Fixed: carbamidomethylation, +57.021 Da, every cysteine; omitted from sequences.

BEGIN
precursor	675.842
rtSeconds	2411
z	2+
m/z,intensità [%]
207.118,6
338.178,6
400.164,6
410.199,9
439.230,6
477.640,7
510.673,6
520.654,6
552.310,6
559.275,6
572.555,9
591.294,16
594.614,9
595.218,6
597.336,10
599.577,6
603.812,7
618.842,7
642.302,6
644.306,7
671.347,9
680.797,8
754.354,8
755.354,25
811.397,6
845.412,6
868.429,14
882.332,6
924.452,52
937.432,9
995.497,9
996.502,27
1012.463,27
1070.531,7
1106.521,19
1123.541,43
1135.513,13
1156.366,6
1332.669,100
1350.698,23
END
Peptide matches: {"QVQAGIYSEIDK": "90%"}
PTMs: none | Elemental formula: C59H95N15O21 | Matched intensity: 30% | Cleavages seen: 5 of 11 | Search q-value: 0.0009 | Residues the ladder does not order: Q1-V2, G5-I6, S8-K12
Marked peaks: 338.18 (b3-H2O+) | 410.20 (b4-NH3+) | 591.29 (y5+) | 597.34 (b6+) | 754.35 (y6+) | 924.45 (y8+) | 995.50 (y9+) | 1106.52 (y10-NH3+) | 1123.54 (y10+)

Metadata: Digestion of the proteins employed trypsin. Note that the instrument was timsTOF Pro.